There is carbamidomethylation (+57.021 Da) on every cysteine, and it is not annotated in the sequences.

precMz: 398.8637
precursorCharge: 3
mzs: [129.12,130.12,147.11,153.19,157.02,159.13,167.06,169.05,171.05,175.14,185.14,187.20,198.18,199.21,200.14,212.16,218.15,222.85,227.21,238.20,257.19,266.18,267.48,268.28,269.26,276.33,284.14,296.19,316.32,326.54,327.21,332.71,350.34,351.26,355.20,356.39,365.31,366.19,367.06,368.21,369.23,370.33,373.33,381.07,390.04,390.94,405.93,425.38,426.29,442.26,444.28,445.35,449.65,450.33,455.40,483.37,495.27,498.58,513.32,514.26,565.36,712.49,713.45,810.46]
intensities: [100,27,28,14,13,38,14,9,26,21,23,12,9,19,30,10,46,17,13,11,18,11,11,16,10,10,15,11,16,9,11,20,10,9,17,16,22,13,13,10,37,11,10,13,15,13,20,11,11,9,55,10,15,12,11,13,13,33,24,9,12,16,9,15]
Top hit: TPSVAKS(ph)PEAK, strong, 95%
Calculated monoisotopic mass: 1193.5693 Da | Precursor error: -0.0 ppm | Protein: Ena/VASP-like protein (EVL, Q9UI08)
Explained peaks: y_1 +K (147.11); y_2 +A (218.15); y_4 +PE (444.28); y_4 2+ (222.85); y_7 +AKS(ph) (810.46); y_7 2+ (405.93); y_8 2+ +V (455.40); b_2 +TP (199.21); y_1-H2O (129.12); y_2-H2O (200.14); y_4-H2O (426.29); y_5-H3PO4 (513.32); y_9 2+ or y_10-H3PO4 2+ (498.58); y_4 isotope (445.35); y_5-H3PO4 isotope (514.26)

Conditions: Sample: Homo sapiens. Sample conditions: material: fresh frozen brain tissue; clinical group: normal brain. Mass spectrometer: Orbitrap Fusion Lumos. Fragment masses are of low resolution, good to about 0.5 m/z.